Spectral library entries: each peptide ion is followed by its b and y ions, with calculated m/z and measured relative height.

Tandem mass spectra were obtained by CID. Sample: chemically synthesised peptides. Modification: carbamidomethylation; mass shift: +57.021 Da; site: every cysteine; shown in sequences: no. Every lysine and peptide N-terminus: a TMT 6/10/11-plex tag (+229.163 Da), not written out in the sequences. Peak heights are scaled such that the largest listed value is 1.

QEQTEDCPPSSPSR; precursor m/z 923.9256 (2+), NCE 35
358.229:0.060 b1
359.204:0.030 y3
446.236:0.030 y4
487.271:0.110 b2
533.268:0.010 y5
615.330:0.080 b3
616.764:0.020 y11++
630.321:0.040 y6
716.378:0.050 b4
727.373:0.240 y7
845.420:0.120 b5
887.404:1.000 y8
960.447:0.920 b6
1002.431:0.100 y9
1120.478:0.220 b7
1131.474:0.040 y10
1217.531:0.020 b8
1232.521:0.070 y11
1360.580:0.050 y12
1401.615:0.020 b10
1488.647:0.030 b11
1489.622:0.080 y13
1672.732:0.020 b13

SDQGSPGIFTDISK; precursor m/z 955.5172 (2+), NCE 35
317.202:0.040 b1
376.276:0.150 y1
432.229:0.470 b2
463.308:0.260 y2
560.288:0.160 b3
576.392:0.820 y3
617.309:0.140 b4
675.877:0.380 y11++
691.419:0.120 y4
704.341:0.620 b5
792.466:0.140 y5
801.394:0.030 b6
858.415:0.160 b7
939.535:0.410 y6
971.500:0.230 b8
1052.619:0.040 y7
1109.640:0.090 y8
1118.568:0.180 b9
1206.693:1.000 y9
1219.616:0.040 b10
1293.725:0.160 y10
1334.643:0.750 b11
1350.747:0.190 y11
1447.727:0.120 b12
1478.805:0.210 y12
1534.759:0.090 b13
1593.832:0.020 y13

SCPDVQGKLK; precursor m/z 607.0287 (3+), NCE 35
317.202:0.050 b1
376.276:0.120 y1
423.812:0.030 y3++
452.323:0.120 y4++
477.233:0.140 b2
489.360:0.090 y2
516.352:0.080 y5++
565.887:1.000 y6++
574.286:0.040 b3
623.400:0.030 y7++
665.863:0.170 b8++
671.927:0.380 y8++
689.313:0.640 b4
722.405:0.130 b9++
751.942:0.180 y9++
788.381:0.050 b5
846.618:0.020 y3
903.639:0.060 y4
916.440:0.050 b6
973.461:0.060 b7
1031.698:0.020 y5
1130.766:0.010 y6